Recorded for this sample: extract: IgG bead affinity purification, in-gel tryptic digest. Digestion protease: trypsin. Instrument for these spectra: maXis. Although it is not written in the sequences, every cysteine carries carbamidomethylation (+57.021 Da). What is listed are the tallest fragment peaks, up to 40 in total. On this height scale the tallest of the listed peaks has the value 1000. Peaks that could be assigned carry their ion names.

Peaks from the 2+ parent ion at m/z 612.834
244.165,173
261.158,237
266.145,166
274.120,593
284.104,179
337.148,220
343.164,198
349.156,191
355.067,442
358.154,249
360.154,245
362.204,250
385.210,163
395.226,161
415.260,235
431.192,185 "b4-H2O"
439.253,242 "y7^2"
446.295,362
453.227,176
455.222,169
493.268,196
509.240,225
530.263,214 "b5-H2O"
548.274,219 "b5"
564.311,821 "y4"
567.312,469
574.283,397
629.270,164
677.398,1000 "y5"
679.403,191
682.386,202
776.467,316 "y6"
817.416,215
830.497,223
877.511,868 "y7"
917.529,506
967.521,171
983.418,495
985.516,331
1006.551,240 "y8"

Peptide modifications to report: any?
No modifications to list.

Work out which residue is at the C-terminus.
Arginine (R)

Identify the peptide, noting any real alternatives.
AFETVIFLER
ID confidence: very strong, 99%

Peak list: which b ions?
b5.